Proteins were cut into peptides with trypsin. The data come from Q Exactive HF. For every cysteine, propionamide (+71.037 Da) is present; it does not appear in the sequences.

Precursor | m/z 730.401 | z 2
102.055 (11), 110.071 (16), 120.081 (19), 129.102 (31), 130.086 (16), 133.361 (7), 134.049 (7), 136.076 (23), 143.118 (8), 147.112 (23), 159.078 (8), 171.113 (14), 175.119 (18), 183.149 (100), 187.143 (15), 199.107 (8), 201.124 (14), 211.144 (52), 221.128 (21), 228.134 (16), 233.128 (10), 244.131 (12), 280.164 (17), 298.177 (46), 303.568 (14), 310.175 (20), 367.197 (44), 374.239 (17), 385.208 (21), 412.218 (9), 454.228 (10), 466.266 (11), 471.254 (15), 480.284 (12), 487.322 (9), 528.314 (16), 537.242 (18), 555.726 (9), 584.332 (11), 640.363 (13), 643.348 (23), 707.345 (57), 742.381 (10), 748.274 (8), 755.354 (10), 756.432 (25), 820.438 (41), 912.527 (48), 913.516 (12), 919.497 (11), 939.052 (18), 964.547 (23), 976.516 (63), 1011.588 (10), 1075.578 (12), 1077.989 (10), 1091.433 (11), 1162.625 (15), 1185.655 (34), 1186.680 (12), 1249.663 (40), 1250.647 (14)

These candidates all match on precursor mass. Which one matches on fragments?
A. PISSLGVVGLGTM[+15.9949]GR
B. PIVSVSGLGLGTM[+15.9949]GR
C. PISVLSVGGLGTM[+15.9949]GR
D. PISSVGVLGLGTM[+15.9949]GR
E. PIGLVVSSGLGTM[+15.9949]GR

D
The counts of b and y ions that match are 9 for A, 7 for B, 7 for C, 13 for D and 5 for E.

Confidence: 0.99
Peak annotations:
183.149,a2
976.516,y10
707.345,y7
211.144,b2
912.527,y10-CH4SO
298.177,b3
367.197,b4-H2O
820.438,y8
1249.663,y13
1185.655,y13-CH4SO
756.432,y8-CH4SO
643.348,y7-CH4SO
385.208,b4
537.242,y5
175.119,y1
280.164,b3-H2O
228.134,int GLG
1162.625,y12
201.124,int IS
171.113,int LG
640.363,b7
1075.578,y11
244.131,int SVG
919.497,y9
466.266,b5-H2O
1011.588,y11-CH4SO
159.078,int GT
143.118,int LG-CO